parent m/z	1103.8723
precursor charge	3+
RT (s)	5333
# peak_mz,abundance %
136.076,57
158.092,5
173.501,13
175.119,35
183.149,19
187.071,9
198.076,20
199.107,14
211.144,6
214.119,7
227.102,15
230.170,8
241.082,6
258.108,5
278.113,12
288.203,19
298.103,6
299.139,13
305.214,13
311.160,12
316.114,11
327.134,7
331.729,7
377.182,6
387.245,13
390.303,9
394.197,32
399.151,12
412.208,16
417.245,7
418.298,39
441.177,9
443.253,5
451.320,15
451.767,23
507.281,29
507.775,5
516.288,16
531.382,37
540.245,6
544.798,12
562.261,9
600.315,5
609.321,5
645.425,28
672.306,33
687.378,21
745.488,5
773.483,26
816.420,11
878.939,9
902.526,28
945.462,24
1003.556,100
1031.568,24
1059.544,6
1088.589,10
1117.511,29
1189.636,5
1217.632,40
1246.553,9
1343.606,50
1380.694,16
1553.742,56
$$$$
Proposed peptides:
1) (+304.21)-LLNQEEGEYYNVPIPEGDEEGNVELR (confidence 0.99)
Modifications: a TMTpro tag on the N-terminus
Molecular formula: C138[13C]7H222N34[15N]2O52
Precursor error: -1.8 ppm
Explained intensity: 69%
Taxon: Rattus norvegicus
Precursor neutral mass: 3308.595 Da
Order taken from the database: Y10-V12, P13-I14, G17-D18, G21-V23
Interpreted peaks: 175.119 (y(1)), 288.203 (y(2)), 417.245 (y(3)), 687.378 (y(6)), 816.420 (y(7)), 945.462 (y(8)), 1117.511 (y(10)), 1246.553 (y(11)), 1343.606 (y(12)), 672.306 (y(12)++), 1553.742 (y(14)), 418.298 (b(1)), 531.382 (b(2)), 645.425 (b(3)), 773.483 (b(4)), 902.526 (b(5)), 1031.568 (b(6)), 1088.589 (b(7)), 1217.632 (b(8)), 1380.694 (b(9)), 158.092 (y(1)-NH3), 390.303 (a(1)), 745.488 (a(4)), 1189.636 (a(8)), 183.149 (internal PI-CO), 187.071 (internal EG), 199.107 (internal PE-CO), 211.144 (internal PI), 214.119 (internal NV), 227.102 (internal PE), 258.108 (internal QE), 278.113 (internal YN), 298.103 (internal EEG-H2O), 299.139 (internal YY-CO), 316.114 (internal EEG), 327.134 (internal YY), 377.182 (internal YNV), 399.151 (internal PEGD), 441.177 (internal YYN), 540.245 (internal YYNV), 136.076 (Y immonium), 305.214 (whole tag)

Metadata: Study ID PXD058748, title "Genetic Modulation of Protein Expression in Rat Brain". The biological material was derived from Rattus norvegicus. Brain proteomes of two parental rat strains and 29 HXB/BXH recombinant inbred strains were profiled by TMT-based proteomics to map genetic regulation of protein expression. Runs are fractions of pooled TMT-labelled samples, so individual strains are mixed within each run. Recorded for this sample: material: whole brain. Protease for the digest: trypsin. How were the spectra acquired? On Orbitrap Fusion, using HCD.